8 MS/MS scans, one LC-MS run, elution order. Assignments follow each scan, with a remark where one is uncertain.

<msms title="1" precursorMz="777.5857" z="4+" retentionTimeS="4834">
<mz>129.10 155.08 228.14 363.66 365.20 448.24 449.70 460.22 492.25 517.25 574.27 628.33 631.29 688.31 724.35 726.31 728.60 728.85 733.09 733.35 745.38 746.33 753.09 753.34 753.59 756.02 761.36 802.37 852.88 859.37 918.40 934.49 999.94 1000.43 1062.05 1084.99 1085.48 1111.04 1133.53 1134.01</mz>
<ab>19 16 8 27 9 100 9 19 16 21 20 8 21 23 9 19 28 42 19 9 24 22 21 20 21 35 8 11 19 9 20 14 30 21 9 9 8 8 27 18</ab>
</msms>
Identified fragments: 155.08 is PG internal, 228.14 is b_2, 363.66 is b_6-H2O 2+, 365.20 is b_3, 448.24 is b_4-H3PO4, 449.70 is b_8 2+, 460.22 is y_6, 517.25 is y_7, 574.27 is y_8, 631.29 is y_9, 688.31 is y_10, 726.31 is b_6-H2O, 753.09 is precursor-H3PO4 4+, 753.34 is precursor-H3PO4 4+ iso1, 753.59 is precursor-H3PO4 4+ iso2, 852.88 is y_23-H3PO4 2+, 859.37 is y_13, 918.40 is y_24-H3PO4 2+, 999.94 is y_25-H3PO4 2+, 1084.99 is y_27-H3PO4 2+, 1133.53 is y_28-H3PO4 2+
Best candidate: RAHT[+79.9663]PTPGIYMGRPTHS[+79.9663]GGGGGGGGGGGGGGGGR (low); RAHT[+79.9663]PTPGIYMGRPT[+79.9663]HSGGGGGGGGGGGGGGGGR (very low)

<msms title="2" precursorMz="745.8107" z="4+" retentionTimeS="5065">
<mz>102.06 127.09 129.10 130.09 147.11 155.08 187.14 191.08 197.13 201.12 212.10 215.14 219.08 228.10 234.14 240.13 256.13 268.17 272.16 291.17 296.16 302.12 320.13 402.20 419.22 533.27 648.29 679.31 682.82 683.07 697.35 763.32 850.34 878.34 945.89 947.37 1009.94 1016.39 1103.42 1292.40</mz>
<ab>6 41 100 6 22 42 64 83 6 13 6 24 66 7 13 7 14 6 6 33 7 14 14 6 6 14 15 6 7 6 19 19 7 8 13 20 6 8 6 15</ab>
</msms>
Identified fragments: 102.06 is imm E, 129.10 is y_1-H2O, 130.09 is y_1-NH3, 147.11 is y_1, 155.08 is b_2-CH4SO, 187.14 is TL-CO internal, 191.08 is a_2, 197.13 is TL-H2O internal, 212.10 is PN internal, 215.14 is TL internal, 219.08 is b_2, 234.14 is y_2, 256.13 is b_3-CH4SO, 291.17 is y_3, 302.12 is b_3-H2O, 320.13 is b_3, 402.20 is y_4-NH3, 419.22 is y_4, 533.27 is y_5, 648.29 is y_6, 697.35 is PNKDLE internal, 763.32 is y_7, 878.34 is y_8, 945.89 is y_17-H3PO4 2+, 947.37 is y_9-H3PO4, 1009.94 is y_18-H3PO4 2+, 1292.40 is y_11
Best candidate: M[+15.9949]ATLTSGGEKPNKDLESC[+57.0215]S[+79.9663]DDDNQGSK (moderate); M[+15.9949]ATLTSGGEKPNKDLES[+79.9663]C[+57.0215]SDDDNQGSK (very low)

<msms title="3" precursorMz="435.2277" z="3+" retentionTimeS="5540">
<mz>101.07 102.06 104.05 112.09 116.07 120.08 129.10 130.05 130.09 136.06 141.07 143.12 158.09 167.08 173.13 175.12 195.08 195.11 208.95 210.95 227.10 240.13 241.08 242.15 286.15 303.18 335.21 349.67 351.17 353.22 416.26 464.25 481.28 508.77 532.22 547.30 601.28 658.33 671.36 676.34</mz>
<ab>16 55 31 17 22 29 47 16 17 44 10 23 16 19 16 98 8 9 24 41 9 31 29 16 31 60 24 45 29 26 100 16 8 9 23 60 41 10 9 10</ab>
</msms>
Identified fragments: 101.07 is imm Q, 102.06 is a_1, 104.05 is imm M, 112.09 is imm R-NH3, 158.09 is y_1-NH3, 175.12 is y_1, 240.13 is b_2-H2O, 242.15 is LQ internal, 286.15 is y_2-NH3, 303.18 is y_2, 353.22 is b_3-H2O, 416.26 is y_3, 481.28 is b_4-H2O, 547.30 is y_4, 658.33 is y_5-H2O
Best candidate: EKLQEEMLQR (very high)

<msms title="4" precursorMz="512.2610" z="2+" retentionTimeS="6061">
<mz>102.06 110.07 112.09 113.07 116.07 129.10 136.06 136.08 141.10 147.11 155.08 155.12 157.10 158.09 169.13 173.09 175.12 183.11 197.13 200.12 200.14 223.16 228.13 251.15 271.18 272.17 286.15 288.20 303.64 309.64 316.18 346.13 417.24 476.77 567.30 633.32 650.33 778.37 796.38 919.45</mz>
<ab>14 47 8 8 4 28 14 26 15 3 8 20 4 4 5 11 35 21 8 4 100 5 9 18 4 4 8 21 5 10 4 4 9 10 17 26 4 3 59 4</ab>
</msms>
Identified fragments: 102.06 is imm E, 112.09 is imm R-NH3, 136.08 is imm Y, 158.09 is y_1-NH3, 175.12 is y_1, 200.14 is a_2, 228.13 is b_2, 271.18 is y_2-NH3, 288.20 is y_2, 346.13 is SEE internal, 417.24 is y_3, 633.32 is y_5, 778.37 is y_6-H2O, 796.38 is y_6
Best candidate: NIYSEELR (high)

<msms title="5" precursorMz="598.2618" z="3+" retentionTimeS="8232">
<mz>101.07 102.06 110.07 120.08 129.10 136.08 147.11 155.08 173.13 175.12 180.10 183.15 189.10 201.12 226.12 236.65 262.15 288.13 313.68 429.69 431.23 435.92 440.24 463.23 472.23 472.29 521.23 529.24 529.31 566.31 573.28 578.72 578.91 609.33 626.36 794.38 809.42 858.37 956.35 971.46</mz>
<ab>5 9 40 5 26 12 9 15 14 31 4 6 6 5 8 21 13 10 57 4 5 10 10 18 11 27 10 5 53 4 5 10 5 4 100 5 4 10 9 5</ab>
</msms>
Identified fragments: 155.08 is PG internal, 173.13 is SL-CO internal, 175.12 is y_1, 201.12 is SL internal, 236.65 is y_4 2+, 262.15 is y_2, 313.68 is y_6 2+, 472.29 is y_4, 529.31 is y_5, 573.28 is b_5-H3PO4, 609.33 is y_6-NH3, 626.36 is y_6, 956.35 is b_8-H3PO4
Best candidate: LM[+15.9949]RSS[+79.9663]T[+79.9663]DSLPGPISR (very low); LM[+15.9949]RSS[+79.9663]TDS[+79.9663]LPGPISR (very low); LM[+15.9949]RS[+79.9663]ST[+79.9663]DSLPGPISR (very low); LM[+15.9949]RS[+79.9663]STDS[+79.9663]LPGPISR (very low)

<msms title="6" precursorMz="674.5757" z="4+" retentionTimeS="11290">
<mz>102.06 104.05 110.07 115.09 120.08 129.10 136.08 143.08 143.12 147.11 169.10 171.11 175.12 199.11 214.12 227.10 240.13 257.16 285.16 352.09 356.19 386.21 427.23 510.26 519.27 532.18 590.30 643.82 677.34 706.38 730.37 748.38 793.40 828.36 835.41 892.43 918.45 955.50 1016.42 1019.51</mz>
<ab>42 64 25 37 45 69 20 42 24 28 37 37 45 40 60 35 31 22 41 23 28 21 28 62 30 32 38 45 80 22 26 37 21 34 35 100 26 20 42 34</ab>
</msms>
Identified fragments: 102.06 is imm E, 104.05 is imm M, 115.09 is a_2, 129.10 is y_1-H2O, 143.08 is b_2, 147.11 is y_1, 214.12 is b_3, 240.13 is AAP internal, 257.16 is a_4, 285.16 is b_4, 352.09 is PSS[+79.9663] internal, 356.19 is b_5, 427.23 is b_6, 510.26 is y_9 2+, 643.82 is y_12-H3PO4 2+, 706.38 is y_6, 1019.51 is y_9
Best candidate: AAAAAAAATMALAAPSS[+79.9663]PTPESPTM[+15.9949]LTK (low); AAAAAAAATMALAAPSSPT[+79.9663]PESPTM[+15.9949]LTK (very low); AAAAAAAATMALAAPS[+79.9663]SPTPESPTM[+15.9949]LTK (very low); AAAAAAAAT[+79.9663]MALAAPSSPTPESPTM[+15.9949]LTK (very low)

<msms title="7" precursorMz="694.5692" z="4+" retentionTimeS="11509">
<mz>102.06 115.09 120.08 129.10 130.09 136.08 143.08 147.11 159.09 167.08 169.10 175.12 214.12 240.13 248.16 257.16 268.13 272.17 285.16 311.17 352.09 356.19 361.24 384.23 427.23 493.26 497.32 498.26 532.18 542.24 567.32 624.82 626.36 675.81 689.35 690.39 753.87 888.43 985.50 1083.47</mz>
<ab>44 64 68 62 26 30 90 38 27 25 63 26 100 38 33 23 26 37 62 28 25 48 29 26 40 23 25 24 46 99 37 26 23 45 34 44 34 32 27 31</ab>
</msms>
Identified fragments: 102.06 is imm E, 115.09 is a_2, 129.10 is y_1-H2O, 130.09 is y_1-NH3, 143.08 is b_2, 147.11 is y_1, 169.10 is AP internal, 214.12 is b_3, 240.13 is AAP internal, 248.16 is y_2, 257.16 is a_4, 285.16 is b_4, 352.09 is PSS[+79.9663] internal, 356.19 is b_5, 361.24 is y_3, 427.23 is b_6, 493.26 is y_9-H3PO4 2+, 498.26 is b_7, 542.24 is y_9 2+, 675.81 is y_12-H3PO4 2+, 690.39 is y_6, 888.43 is b_11, 985.50 is y_9-H3PO4, 1083.47 is y_9
Best candidate: AAAAAAAATM[+15.9949]ALAAPSS[+79.9663]PTPES[+79.9663]PTMLTK (moderate); AAAAAAAATM[+15.9949]ALAAPSSPT[+79.9663]PES[+79.9663]PTMLTK (very low); AAAAAAAATM[+15.9949]ALAAPS[+79.9663]SPTPES[+79.9663]PTMLTK (very low)

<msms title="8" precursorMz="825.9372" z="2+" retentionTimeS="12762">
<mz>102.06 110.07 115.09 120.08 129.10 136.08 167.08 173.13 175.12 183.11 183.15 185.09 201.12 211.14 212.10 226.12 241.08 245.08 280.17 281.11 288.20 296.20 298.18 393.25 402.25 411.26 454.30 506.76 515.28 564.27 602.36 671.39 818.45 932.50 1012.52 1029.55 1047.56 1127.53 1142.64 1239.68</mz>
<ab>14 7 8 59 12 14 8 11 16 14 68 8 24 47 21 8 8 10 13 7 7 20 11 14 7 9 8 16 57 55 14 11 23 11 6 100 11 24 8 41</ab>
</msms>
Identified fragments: 120.08 is imm F, 173.13 is a_2, 175.12 is y_1, 183.11 is b_2-H2O, 183.15 is LP-CO internal, 201.12 is b_2, 211.14 is LP internal, 212.10 is PN internal, 280.17 is SLP-H2O internal, 288.20 is y_2, 296.20 is b_3-H2O, 298.18 is SLP internal, 393.25 is b_4-H2O, 402.25 is y_3, 411.26 is b_4, 515.28 is y_9-H3PO4 2+, 564.27 is y_9 2+, 602.36 is y_5, 671.39 is y_6-H3PO4, 818.45 is y_7-H3PO4, 932.50 is y_8-H3PO4, 1029.55 is y_9-H3PO4, 1127.53 is y_9, 1142.64 is y_10-H3PO4, 1239.68 is y_11-H3PO4
Best candidate: ISLPLPNFS[+79.9663]SLNLR (high)

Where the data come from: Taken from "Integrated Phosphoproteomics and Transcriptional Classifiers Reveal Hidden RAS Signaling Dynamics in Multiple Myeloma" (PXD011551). This sample is of Homo sapiens origin. The sample: health: multiple myeloma; strain: AMO-1; extract: phosphopeptide enrichment (Fe3+-IMAC). enzyme=trypsin. Data were collected with HCD fragmentation on Q Exactive Plus.